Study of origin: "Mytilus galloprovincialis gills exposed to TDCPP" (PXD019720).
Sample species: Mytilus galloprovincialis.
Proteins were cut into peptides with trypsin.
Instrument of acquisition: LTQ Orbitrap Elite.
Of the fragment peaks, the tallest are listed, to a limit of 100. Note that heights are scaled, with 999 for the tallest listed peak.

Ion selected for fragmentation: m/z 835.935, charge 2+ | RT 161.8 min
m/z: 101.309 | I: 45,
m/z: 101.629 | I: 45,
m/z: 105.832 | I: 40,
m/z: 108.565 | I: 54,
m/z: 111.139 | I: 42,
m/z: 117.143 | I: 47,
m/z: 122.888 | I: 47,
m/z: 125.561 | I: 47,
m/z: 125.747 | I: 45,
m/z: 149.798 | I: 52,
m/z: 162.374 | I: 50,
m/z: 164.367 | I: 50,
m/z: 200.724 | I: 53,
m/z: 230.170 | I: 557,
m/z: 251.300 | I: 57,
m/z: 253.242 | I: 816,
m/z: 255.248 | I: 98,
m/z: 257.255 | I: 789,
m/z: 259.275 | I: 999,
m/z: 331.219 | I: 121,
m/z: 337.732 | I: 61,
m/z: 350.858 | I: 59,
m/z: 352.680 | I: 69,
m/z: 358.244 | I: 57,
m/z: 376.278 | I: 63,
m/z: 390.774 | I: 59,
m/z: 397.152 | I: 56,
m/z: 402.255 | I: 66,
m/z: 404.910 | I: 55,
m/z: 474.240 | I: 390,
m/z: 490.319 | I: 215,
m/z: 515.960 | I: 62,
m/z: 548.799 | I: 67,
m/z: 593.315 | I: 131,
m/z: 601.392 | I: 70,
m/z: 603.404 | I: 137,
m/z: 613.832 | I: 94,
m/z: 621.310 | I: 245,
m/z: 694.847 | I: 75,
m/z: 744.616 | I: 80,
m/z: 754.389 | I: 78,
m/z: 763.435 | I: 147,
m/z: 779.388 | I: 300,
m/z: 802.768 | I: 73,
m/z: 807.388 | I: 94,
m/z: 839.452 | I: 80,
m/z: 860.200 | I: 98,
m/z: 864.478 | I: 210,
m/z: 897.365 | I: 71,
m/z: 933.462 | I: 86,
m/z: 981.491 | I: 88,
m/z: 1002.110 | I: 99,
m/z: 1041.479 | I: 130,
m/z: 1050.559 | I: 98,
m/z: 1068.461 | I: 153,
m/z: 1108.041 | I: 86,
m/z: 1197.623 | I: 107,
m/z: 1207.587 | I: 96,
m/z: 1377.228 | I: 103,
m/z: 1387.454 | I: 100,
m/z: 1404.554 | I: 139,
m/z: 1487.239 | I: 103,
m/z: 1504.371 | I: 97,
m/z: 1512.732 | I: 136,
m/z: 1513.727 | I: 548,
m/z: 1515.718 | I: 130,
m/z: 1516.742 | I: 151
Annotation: [(376.278, "y1 +K[+229.1629]"), (490.319, "y3 +GG"), (603.404, "y4 +L"), (763.435, "y5 +C[+57.0215]"), (864.478, "y6 +T"), (1050.559, "y7 +W"), (1197.623, "y8 +F"), (474.240, "b2 +[+229.1629]-ED"), (621.310, "b3 +F"), (807.388, "b4 +W"), (1068.461, "b6 +TC[+57.0215]"), (331.219, "a1"), (593.315, "a3"), (779.388, "a4"), (230.170, "cleaved tag")]
Interpretation: [+229.1629]-EDFWTC[+57.0215]LGGK[+229.1629]
Chance of being right: 99%
PTMs: a TMT 6/10/11-plex tag on the N-terminus, carbamidomethylation on C6 and a TMT 6/10/11-plex tag on K10
Formula: C70[13C]8H117N15[15N]2O21S
Matched intensity: 30%
Bond coverage: 7 of 9
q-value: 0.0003
Precursor neutral mass: 1669.855 Da
Order not fixed by the main ion series: E1-D2